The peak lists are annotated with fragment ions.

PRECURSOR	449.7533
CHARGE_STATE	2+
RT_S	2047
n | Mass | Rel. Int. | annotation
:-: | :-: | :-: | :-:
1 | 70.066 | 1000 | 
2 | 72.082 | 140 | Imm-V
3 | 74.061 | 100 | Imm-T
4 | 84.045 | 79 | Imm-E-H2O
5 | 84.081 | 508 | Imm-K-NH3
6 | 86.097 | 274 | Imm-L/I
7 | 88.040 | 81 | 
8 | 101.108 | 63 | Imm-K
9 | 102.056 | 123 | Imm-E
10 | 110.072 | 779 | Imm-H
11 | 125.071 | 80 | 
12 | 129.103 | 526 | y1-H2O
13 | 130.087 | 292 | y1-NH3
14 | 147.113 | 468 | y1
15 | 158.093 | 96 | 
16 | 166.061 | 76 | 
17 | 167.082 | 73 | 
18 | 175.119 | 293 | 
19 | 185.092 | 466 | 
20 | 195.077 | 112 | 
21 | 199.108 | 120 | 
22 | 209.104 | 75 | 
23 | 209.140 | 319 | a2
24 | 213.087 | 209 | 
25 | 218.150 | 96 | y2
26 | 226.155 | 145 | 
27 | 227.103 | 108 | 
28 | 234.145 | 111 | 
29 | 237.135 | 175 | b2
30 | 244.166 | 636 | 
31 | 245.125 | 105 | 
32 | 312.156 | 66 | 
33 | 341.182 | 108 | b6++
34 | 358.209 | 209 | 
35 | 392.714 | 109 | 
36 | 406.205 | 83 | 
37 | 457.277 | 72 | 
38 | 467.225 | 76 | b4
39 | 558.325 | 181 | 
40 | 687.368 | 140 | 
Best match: HVETLTAK (prob. 99%)
PTMs: none; Calculated mass: 897.4920 Da; Precursor mass error: +0.1 ppm; Intensity explained: 47%; Bonds covered: 4 of 7; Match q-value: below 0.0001; Source protein: UDP-N-acetylglucosamine 1-carboxyvinyltransferase 2 (murA2, P65456); Location: 261-268; Protein's organism: Staphylococcus aureus; Observed mass: 897.492 Da; Order not fixed by the main ion series: H1-V2, E3-T4, L5-T6
Another precursor seems to contribute: DPETVNPK/2 at m/z 450.23, with 213.09 = b2; 244.17 = y2; 358.21 = y3; 457.28 = y4; 558.33 = y5; 687.37 = y6

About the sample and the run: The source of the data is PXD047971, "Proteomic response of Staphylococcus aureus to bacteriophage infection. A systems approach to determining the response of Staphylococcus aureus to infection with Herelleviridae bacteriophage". Sample from Staphylococcus aureus. Conditions of this sample: strain: SA191REV (sequence type 239); material: cells; medium: LB. Cleaved with trypsin. MS instrument: Q Exactive HF.